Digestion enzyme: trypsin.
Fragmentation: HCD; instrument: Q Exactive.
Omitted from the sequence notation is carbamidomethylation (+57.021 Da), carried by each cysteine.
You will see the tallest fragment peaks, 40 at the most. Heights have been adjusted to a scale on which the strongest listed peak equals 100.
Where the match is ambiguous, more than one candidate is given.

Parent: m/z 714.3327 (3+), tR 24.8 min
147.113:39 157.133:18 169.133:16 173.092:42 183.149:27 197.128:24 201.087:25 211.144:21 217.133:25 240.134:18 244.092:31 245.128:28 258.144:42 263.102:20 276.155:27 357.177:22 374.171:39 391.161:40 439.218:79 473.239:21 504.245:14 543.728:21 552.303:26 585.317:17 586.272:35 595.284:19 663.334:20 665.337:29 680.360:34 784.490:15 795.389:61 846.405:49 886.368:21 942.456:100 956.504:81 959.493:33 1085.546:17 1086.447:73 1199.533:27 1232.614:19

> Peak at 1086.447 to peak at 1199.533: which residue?
The peaks are 113.086 apart, matching leucine or isoleucine (L/I) with residue mass 113.084.

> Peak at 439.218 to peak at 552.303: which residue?
Peak-to-peak difference 113.085; matches leucine or isoleucine (L/I), residue mass 113.084.

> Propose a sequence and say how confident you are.
AQ[Deamidated]KEHFDDGGIFDQIYEK - almost certain, 98%

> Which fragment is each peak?
- 147.113: y1
- 173.092: a2
- 201.087: b2
- 244.092: internal-DQ
- 258.144: y2-H2O
- 263.102: internal-FD
- 276.155: y2
- 357.177: internal-DQI
- 391.161: internal-FDQ
- 439.218: y3
- 504.245: internal-IFDQ
- 543.728: b10++
- 552.303: y4
- 595.284: b5
- 663.334: y5-NH3
- 680.360: y5
- 795.389: y6
- 942.456: y7
- 1086.447: b10
- 1199.533: b11

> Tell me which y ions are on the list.
y1, y2, y3, y4, y5, y6 and y7.

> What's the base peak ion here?
m/z 942.456 is identified as y7, representing the last 7 residues (FDQIYEK), charge 1+.

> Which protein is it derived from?
Sulfate ABC transporter, periplasmic sulfate-binding protein (Cthe_2531, A3DIF4, Acetivibrio thermocellus), residues 338 to 355.